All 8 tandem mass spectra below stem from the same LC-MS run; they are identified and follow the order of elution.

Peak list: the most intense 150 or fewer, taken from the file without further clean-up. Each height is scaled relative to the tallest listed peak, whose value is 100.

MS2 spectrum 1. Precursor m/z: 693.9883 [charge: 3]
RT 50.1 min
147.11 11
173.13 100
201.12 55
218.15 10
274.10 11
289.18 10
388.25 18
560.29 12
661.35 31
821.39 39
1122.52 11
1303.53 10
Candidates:
#1 TVIENGDASASDVC[+57.0215]TGDVAAK, probable, 90%
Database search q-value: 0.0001
Stretches of unproven order: T1-V2, I3-A10, S11-V13, G16-D17
Matched peaks: 147.11 (y(1)); 218.15 (y(2)); 289.18 (y(3)); 388.25 (y(4)); 560.29 (y(6)); 661.35 (y(7)); 821.39 (y(8)); 1122.52 (y(11)); 201.12 (b(2)); 173.13 (a(2)); 274.10 (int. DAS)

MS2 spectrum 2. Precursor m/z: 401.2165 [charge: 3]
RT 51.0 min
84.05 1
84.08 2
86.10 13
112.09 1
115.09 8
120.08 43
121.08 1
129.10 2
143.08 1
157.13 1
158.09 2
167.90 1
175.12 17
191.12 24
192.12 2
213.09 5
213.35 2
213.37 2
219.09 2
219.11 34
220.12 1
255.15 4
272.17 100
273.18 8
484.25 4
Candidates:
#1 DPLIAHAPDPR, probable, 90%
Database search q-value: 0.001
Stretches of unproven order: D1-P2, L3-A7, P8-D9
Matched peaks: 175.12 (y(1)); 272.17 (y(2)); 484.25 (y(4)); 213.09 (b(2)); 158.09 (y(1)-NH3); 255.15 (y(2)-NH3); 86.10 (immonium L/I); 112.09 (immonium R-NH3); 273.18 (y(2) iso1)

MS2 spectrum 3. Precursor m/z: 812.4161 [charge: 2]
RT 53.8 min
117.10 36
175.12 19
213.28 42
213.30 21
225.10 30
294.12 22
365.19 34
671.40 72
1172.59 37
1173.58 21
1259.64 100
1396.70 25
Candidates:
#1 VQHSSDLADIHFVR, probable, 90%
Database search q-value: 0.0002
Stretches of unproven order: V1-Q2, S5-D9, I10-V13
Matched peaks: 175.12 (y(1)); 671.40 (y(5)); 1172.59 (y(10)); 1259.64 (y(11)); 1396.70 (y(12)); 365.19 (b(3)); 225.10 (int. HS)

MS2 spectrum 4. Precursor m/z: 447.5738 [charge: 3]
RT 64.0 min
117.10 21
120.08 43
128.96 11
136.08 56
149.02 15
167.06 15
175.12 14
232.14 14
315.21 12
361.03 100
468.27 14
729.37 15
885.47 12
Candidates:
#1 VQLDGVFNHVGR, probable, 90%
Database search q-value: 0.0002
Stretches of unproven order: V1-D4, G5-V6, F7-N8, H9-V10
Matched peaks: 175.12 (y(1)); 232.14 (y(2)); 468.27 (y(4)); 729.37 (y(6)); 885.47 (y(8)); 120.08 (immonium F)

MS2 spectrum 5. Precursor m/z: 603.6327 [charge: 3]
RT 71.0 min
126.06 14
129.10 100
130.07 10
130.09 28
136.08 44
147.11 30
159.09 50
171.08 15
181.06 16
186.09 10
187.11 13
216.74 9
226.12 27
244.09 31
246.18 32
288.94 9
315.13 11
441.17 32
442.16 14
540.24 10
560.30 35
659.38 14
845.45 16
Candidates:
#1 QSGADVYDKWVANEVK, probable, 90%
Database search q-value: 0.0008
Stretches of unproven order: Q1-K9, A12-E14
Matched peaks: 147.11 (y(1)); 246.18 (y(2)); 560.30 (y(5)); 659.38 (y(6)); 845.45 (y(7)); 129.10 (y(1)-H2O); 130.09 (y(1)-NH3); 441.17 (b(5)-H2O); 442.16 (b(5)-NH3); 540.24 (b(6)-H2O); 186.09 (int. AN); 244.09 (int. NE); 315.13 (int. ANE); 136.08 (immonium Y); 159.09 (immonium W)

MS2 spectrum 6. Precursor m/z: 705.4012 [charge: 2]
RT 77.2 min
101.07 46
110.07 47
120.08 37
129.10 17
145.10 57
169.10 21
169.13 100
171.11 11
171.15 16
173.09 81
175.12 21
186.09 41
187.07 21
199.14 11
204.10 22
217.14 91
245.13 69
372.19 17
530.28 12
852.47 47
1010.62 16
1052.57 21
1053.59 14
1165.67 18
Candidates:
#1 LMLSLGRPVAPAQG, probable, 90%
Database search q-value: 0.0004
Stretches of unproven order: L1-M2, S4-L5, G6-A10, P11-A12, Q13-G14
Matched peaks: 204.10 (y(2)); 372.19 (y(4)); 852.47 (y(9)); 1052.57 (y(11)); 1165.67 (y(12)); 245.13 (b(2)); 186.09 (y(2)-H2O); 187.07 (y(2)-NH3); 217.14 (a(2)); 101.07 (immonium Q)

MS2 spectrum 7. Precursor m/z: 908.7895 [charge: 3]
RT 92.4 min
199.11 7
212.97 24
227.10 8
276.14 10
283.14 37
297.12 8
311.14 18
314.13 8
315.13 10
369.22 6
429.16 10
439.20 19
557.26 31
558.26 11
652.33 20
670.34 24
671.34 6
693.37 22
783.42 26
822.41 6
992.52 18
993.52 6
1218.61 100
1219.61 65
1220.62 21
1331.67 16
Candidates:
#1 YFQADVPTDDKLIPEGIEGQVAYR, probable, 90%
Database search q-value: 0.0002
Stretches of unproven order: Y1-F2, A4-I13, P14-E15, G16-I17, G19-R24
Matched peaks: 693.37 (y(6)); 822.41 (y(7)); 992.52 (y(9)); 1218.61 (y(11)); 311.14 (b(2)); 439.20 (b(3)); 283.14 (a(2)); 199.11 (int. PT); 227.10 (int. PE); 276.14 (int. FQ); 314.13 (int. PTD); 315.13 (int. QAD); 429.16 (int. PTDD); 557.26 (int. PTDDK); 670.34 (int. PTDDKL); 558.26 (int. PTDDK iso1); 671.34 (int. PTDDKL iso1); 993.52 (y(9) iso1); 1219.61 (y(11) iso1); 1220.62 (y(11) iso2)

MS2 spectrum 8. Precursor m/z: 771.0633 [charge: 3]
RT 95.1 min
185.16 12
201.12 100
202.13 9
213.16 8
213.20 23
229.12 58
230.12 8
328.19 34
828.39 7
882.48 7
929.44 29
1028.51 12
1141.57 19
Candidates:
#1 DIVIVDTDDALLVTTSEHAQR, probable, 90%
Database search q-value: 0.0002
Stretches of unproven order: D1-I2, I4-L12, T15-R21
Matched peaks: 828.39 (y(7)); 929.44 (y(8)); 1028.51 (y(9)); 229.12 (b(2)); 328.19 (b(3)); 201.12 (a(2)); 185.16 (int. IV-CO); 213.16 (int. IV); 202.13 (a(2) iso1); 230.12 (b(2) iso1)

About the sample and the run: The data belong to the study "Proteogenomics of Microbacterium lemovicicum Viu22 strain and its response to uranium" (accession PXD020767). The sample was obtained from Microbacterium sp. LEw-1055. Sample conditions: strain: Viu22. Peptides were produced with trypsin as the protease. Run on Q Exactive HF.